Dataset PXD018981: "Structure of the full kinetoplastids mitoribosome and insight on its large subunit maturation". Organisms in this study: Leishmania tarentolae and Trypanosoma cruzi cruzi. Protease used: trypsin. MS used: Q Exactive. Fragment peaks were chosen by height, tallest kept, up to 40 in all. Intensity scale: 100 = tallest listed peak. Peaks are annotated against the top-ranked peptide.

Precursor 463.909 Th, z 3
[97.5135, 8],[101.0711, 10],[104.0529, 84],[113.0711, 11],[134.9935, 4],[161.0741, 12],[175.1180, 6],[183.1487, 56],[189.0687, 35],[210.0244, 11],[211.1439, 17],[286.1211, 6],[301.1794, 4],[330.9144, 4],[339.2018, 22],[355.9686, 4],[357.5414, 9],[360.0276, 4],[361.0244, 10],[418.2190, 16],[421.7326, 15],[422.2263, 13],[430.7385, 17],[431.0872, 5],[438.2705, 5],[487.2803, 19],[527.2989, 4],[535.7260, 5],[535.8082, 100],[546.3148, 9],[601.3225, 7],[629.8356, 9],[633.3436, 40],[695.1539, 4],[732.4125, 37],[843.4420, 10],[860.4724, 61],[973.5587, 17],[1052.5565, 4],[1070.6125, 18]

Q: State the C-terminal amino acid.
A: Arginine, written R.

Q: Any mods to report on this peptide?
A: Modifications to report: none.

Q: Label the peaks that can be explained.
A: 101.07 immonium Q, 104.05 immonium M, 161.07 a2, 175.12 y1, 183.15 internal-PI-CO, 189.07 b2, 211.14 internal-PI, 286.12 internal-GMP, 339.20 internal-PIQ, 357.54 y9+++, 418.22 y3, 421.73 y7-H2O++, 422.23 y7-NH3++, 430.74 y7++, 438.27 internal-PIQV, 487.28 y8++, 527.30 y9-NH3++, 535.81 y9++, 546.31 y4, 601.32 y10++, 629.84 y11++, 633.34 y5, 732.41 y6, 843.44 y7-NH3, 860.47 y7, 973.56 y8, 1070.61 y9

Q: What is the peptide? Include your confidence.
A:
1. MGMPIQVSKGWR 99%